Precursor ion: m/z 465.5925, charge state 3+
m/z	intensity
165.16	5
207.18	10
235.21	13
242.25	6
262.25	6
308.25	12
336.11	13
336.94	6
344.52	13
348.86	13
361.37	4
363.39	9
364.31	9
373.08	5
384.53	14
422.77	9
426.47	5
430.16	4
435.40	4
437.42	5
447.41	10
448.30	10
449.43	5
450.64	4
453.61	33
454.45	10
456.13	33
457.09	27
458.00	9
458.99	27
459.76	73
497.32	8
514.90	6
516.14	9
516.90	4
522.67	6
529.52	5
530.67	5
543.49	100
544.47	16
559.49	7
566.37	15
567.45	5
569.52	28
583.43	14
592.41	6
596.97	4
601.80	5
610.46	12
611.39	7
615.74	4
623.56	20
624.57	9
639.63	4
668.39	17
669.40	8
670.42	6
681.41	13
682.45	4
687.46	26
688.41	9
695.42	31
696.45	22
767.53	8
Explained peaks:
precursor-H2O³⁺	459.76
y11²⁺	569.52
y5-NH3	566.37
y5	583.43
y7²⁺	384.53
b7-H2O	681.41
y6²⁺	348.86
y12³⁺	422.77
y7	767.53
b5-H2O	497.32
y2-H2O	242.25
y5-NH3 M+1	567.45
Top hit: EKGEALAIEHGIK - 99%
Mods: none
Calculated monoisotopic mass: 1393.7565 Da
Precursor error: -0.6 ppm
Share of listed intensity explained: 24%
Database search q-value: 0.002
Precursor neutral mass: 1393.756 Da

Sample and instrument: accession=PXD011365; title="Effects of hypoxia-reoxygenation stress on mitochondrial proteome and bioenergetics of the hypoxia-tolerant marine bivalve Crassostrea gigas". Sample: Magallana gigas. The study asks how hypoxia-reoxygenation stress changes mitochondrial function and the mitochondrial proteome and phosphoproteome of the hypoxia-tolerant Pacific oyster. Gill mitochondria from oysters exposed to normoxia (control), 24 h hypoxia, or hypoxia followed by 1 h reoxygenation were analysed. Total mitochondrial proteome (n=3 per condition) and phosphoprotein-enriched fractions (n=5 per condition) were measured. Experimental condition: material: gill mitochondria; extract: phosphoprotein-enriched mitochondrial proteins. Proteolytic enzyme: trypsin. MS2 resolution: low (0.5 m/z tolerance).